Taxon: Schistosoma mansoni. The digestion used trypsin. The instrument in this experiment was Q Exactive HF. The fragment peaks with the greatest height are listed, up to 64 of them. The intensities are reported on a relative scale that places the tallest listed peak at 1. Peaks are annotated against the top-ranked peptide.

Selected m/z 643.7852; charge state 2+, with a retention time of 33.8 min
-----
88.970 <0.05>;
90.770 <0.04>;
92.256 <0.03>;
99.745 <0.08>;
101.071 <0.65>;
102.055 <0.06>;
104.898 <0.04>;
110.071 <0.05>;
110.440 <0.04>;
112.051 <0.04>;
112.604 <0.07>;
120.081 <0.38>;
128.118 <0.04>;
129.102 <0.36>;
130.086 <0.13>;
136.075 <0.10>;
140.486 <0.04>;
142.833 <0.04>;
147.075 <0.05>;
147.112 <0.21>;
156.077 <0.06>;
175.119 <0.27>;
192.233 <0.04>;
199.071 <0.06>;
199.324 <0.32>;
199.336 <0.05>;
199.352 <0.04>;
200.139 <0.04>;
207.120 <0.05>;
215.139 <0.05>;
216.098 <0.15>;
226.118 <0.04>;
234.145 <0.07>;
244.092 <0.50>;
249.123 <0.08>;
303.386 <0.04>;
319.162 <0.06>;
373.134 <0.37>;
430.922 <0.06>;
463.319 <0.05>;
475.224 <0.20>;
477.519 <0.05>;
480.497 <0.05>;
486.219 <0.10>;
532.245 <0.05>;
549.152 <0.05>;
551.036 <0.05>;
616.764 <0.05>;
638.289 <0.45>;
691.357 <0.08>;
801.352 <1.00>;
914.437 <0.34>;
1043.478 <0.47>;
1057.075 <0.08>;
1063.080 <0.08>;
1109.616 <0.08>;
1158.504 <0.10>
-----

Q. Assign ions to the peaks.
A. 101.07 is a1; 102.06 is immonium E; 136.08 is immonium Y; 175.12 is y1; 216.10 is a2; 244.09 is b2; 373.13 is b3; 475.22 is y4; 486.22 is b4; 638.29 is y5; 801.35 is y6; 914.44 is y7; 1043.48 is y8; 1158.50 is y9

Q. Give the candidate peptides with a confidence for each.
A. (cam)-ADEIYYGNER
Conf.: fairly confident
Other possibilities: none found

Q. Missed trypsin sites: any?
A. No missed sites.

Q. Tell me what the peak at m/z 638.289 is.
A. The identity of the m/z 638.289 peak is y5: the last 5 residues (YGNER), charge 1+.

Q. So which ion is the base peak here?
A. For m/z 801.352, the assignment is y6: the last 6 residues (YYGNER), charge 1+.

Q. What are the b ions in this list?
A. b2, b3 and b4.